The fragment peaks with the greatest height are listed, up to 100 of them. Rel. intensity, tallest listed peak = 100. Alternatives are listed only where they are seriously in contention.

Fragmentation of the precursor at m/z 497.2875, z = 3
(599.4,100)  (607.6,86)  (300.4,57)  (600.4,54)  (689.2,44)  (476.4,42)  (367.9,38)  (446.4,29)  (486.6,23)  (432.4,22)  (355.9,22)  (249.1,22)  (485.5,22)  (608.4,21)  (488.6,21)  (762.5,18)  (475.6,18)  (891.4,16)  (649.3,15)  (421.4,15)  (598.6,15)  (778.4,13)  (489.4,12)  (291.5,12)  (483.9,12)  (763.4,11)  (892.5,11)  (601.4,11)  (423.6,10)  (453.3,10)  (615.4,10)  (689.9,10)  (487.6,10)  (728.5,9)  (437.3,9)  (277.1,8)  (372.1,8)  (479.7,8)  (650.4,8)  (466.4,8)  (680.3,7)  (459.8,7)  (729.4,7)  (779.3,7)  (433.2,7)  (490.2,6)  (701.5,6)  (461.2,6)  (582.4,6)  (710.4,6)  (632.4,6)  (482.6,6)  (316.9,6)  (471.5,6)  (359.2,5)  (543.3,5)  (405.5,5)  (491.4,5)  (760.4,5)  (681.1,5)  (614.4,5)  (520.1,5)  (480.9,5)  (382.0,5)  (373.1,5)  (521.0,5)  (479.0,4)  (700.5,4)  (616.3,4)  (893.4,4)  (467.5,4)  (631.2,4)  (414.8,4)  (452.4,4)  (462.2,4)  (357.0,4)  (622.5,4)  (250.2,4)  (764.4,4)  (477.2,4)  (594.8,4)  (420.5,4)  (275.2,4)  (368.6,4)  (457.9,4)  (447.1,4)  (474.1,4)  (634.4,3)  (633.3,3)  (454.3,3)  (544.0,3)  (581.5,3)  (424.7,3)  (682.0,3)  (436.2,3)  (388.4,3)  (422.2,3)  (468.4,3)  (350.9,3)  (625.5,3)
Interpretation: LYKDEIEPNLKK (very high, 99%)
Elemental formula: C68H112N16O21; Share of listed intensity explained: 40%; Bond coverage: 6 of 11; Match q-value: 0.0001; Order not fixed by the main ion series: K3-E5, P8-L10
Fragment annotation: 275.2: y(2), 599.4: y(5), 300.4: y(5)^2, 728.5: y(6), 421.4: y(7)^2, 607.6: y(10)^2, 689.2: y(11)^2, 277.1: b(2), 649.3: b(5), 762.5: b(6), 891.4: b(7), 446.4: b(7)^2, 437.3: b(7)-H2O^2, 249.1: a(2), 650.4: b(5) isotope, 763.4: b(6) isotope, 892.5: b(7) isotope

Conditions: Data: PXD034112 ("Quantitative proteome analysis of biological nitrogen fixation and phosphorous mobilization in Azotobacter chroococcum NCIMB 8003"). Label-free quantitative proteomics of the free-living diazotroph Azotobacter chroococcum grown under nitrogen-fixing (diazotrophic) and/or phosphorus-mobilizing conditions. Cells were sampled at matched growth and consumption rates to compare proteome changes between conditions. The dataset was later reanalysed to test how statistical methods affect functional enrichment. Sample conditions: organism: Azotobacter chroococcum; strain: NCIMB 8003; material: cells. For digestion, trypsin was used. MS instrument: Orbitrap Fusion | fragmentation: CID. Fragment masses are of low resolution, good to about 0.5 m/z.